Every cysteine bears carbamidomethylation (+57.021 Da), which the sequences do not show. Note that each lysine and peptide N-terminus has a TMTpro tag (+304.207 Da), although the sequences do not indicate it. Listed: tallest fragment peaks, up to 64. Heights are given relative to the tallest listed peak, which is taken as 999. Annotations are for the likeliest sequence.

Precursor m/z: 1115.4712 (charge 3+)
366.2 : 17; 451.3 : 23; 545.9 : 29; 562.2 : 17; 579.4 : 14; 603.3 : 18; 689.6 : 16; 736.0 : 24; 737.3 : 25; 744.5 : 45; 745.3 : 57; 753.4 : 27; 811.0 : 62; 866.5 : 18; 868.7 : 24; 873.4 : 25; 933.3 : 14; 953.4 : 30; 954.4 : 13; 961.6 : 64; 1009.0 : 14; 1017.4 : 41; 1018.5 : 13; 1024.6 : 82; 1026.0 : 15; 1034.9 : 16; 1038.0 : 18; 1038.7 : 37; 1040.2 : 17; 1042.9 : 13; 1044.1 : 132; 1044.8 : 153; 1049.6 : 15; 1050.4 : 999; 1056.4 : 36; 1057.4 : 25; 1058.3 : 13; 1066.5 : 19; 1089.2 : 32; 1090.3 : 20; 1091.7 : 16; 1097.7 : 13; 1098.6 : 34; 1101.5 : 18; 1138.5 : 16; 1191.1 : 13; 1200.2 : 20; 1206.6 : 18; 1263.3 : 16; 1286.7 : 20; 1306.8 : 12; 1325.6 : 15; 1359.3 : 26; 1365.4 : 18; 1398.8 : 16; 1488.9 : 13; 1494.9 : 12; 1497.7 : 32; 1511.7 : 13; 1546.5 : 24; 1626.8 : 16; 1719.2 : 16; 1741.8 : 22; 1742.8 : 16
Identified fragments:
ion	m/z
y16^2+	1044.8
y17-98^2+	1024.6
y15^2+	961.6
y12^2+	811.0
y18-98^2+	1089.2
y7^2+	545.9
y4	737.3
b5-98	873.4
y13^2+	868.7
y1	451.3
y21-98^2+	1286.7
Candidates, best first:
1) EQLS[+79.9663]EVEGS[+79.9663]GEDDQGDDHSESAQK, 0.99
PTMs: phosphorylation on S4 and phosphorylation on S9; Chemical formula: C116[13C]14H206N32[15N]4O62P2; Calculated monoisotopic mass: 3343.3900 Da; Precursor mass error: +0.5 ppm; Intensity explained: 20%; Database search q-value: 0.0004; Source protein: Ubiquitin carboxyl-terminal hydrolase 4 (Usp4, P35123); Position in protein: 672-695; Residues the ladder does not order: E1-G8, G10-E11, D13-D17, H18-E20, S21-Q23

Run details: The sample originates from Mus musculus. The digestion used trypsin. Peptides were fragmented with CID. Fragment masses are of low resolution, good to about 0.5 m/z.